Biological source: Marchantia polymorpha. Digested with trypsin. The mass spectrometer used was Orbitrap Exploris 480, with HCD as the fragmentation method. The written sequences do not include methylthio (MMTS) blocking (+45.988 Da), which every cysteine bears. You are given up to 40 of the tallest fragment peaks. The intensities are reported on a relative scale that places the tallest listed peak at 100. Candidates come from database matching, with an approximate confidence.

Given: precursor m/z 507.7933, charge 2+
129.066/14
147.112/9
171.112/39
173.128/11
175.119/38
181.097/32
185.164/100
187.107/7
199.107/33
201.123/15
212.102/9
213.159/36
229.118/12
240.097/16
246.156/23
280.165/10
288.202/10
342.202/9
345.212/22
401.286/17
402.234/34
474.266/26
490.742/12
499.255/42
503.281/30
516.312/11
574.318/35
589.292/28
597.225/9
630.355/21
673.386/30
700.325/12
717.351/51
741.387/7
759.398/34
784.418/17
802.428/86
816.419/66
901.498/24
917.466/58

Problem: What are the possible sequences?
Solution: IVEVATGPTK, very high

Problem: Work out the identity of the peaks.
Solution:
mz,ion
147.11,y(1)
185.16,a(2)
213.16,b(2)
342.20,b(3)
345.21,y(3)
402.23,y(4)
503.28,y(5)
574.32,y(6)
673.39,y(7)
784.42,y(8)-H2O
802.43,y(8)
901.50,y(9)

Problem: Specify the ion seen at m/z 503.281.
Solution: Peak at m/z 503.281, assigned y(5): the last 5 residues (TGPTK), charge 1+.